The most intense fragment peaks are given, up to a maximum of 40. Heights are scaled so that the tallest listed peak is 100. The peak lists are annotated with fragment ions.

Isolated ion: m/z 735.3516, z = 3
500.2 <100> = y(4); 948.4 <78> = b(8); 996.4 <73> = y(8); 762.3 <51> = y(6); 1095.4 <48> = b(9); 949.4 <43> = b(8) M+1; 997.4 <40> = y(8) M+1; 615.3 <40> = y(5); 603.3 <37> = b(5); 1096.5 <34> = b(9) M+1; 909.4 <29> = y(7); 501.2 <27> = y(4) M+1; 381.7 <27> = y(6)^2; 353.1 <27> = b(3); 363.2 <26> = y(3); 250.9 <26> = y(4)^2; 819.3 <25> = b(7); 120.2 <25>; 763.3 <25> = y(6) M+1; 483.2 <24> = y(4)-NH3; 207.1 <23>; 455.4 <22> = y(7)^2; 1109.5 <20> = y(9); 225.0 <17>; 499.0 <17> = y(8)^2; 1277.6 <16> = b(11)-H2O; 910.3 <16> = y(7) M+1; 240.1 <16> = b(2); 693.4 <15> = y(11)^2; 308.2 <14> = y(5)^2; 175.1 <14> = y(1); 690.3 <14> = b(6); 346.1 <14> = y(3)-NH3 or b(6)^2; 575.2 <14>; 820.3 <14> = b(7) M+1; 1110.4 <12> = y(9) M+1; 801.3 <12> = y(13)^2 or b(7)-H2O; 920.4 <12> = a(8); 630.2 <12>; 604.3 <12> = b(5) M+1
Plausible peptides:
1. (-nh3)-QQILHSEEFLSFFDHSTR, 99%
Modifications: ammonia loss on the N-terminus
Formula: C100H142N26O31
Calculated mass: 2203.0334 Da
Error: -0.2 ppm
Neutral mass: 2203.033 Da
Order not fixed by the main ion series: Q1-Q2, L4-H5, S16-T17

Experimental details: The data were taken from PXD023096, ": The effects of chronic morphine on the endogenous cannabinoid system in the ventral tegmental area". organism=Rattus norvegicus. Experimental condition: strain: Sprague Dawley; material: ventral tegmental area tissue; extract: RIPA lysate, SDS-PAGE in-gel trypsin digest. Instrument = Orbitrap Fusion Lumos. Low-resolution MS/MS; allow 0.5 m/z on fragment masses.